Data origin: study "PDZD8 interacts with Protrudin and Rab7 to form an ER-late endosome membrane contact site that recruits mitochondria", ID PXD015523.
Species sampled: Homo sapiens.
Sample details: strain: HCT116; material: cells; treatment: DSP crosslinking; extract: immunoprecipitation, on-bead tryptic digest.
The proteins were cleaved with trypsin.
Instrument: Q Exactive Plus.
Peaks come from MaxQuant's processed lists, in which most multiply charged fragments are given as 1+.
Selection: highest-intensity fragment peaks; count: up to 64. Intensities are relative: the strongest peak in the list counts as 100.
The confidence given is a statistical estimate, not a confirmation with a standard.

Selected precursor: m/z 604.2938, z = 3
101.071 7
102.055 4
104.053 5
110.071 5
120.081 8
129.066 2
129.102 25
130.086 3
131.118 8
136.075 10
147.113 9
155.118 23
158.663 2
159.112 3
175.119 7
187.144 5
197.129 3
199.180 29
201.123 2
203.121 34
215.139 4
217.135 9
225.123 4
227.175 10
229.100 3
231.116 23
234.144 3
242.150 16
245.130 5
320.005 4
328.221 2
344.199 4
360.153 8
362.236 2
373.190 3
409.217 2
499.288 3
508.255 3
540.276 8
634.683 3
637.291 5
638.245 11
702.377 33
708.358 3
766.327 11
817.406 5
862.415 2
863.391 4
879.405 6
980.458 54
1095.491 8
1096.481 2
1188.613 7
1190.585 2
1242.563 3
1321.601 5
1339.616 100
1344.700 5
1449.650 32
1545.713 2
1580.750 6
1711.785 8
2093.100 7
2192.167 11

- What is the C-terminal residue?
  Lysine, K.

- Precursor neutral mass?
  Neutral mass = 3 × (m/z − 1.00728) = 1809.860 Da.

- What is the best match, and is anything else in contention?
  VMLQPFDYDPNEKSK (confidence 0.99)

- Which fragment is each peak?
    1339.616 y11
  980.458 y8
  203.121 a2
  702.377 y6
  1449.650 b12
  129.102 y1-H2O
  231.116 b2
  242.150 int LQ
  638.245 int PFDYD
  136.075 immonium Y
  217.135 int ML-CO
  147.113 y1
  120.081 immonium F
  360.153 int PFD
  1095.491 y9
  1711.785 y14
  101.071 immonium Q
  1580.750 y13
  245.130 int ML
  817.406 y7
  1321.601 y11-H2O
  104.053 immonium M
  344.199 b3
  102.055 immonium E
  130.086 y1-NH3
  373.190 int MLQ
  1242.563 y10
  234.144 y2
  362.236 y3

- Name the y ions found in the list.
  y1, y2, y3, y6, y7, y8, y9, y10, y11, y13 and y14.

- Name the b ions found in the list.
  b2, b3 and b12.

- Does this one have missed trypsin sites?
  The number of missed sites is 1: after K13.

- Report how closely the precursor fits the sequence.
  We calculate m/z 604.2942, so the error is -0.6 ppm.